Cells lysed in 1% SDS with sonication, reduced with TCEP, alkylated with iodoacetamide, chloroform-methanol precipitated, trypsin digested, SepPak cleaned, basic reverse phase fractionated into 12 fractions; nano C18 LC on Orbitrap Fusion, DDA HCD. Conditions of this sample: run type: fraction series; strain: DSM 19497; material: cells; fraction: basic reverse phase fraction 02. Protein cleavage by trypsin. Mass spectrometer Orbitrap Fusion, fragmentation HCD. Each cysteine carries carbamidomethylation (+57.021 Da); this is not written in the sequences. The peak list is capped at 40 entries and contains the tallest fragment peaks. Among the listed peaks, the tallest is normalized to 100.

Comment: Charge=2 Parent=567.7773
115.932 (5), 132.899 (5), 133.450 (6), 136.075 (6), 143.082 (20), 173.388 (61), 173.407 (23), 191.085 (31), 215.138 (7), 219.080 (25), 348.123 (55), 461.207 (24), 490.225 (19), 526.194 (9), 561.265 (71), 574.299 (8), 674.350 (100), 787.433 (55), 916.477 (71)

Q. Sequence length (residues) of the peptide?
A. A total of 10 residues.

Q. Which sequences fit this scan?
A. SMEIIAEEGR
Assignment confidence: confident, 99%
Competing matches: none

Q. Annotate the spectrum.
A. {"490.225": "y4", "561.265": "y5", "674.350": "y6", "787.433": "y7", "916.477": "y8", "219.080": "b2", "348.123": "b3", "461.207": "b4", "574.299": "b5", "191.085": "a2"}